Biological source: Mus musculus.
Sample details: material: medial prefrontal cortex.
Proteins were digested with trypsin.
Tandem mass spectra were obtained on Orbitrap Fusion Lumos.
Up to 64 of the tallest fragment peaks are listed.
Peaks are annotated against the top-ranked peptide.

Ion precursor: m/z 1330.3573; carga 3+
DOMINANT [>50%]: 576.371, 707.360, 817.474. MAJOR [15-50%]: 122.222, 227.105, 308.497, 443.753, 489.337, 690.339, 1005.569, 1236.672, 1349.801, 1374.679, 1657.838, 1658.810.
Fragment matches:
707.360,y6
1374.679,y13
1657.838,y16 +PVS
1658.810,y34++
489.337,b2 +[TMTpro]-LA
576.371,b3 +S
817.474,b6 +PSG
1005.569,b8 +ST
1236.672,b11 +SSG
690.339,y6-NH3
227.105,int(PE)
Peptide: [TMTpro]-LASPSGSTSSGLEVVAPEVTSAPVSGPGILDDSATIC[Carbamidomethyl]R
Confidence in the match: low
Measured neutral mass: 3988.050 Da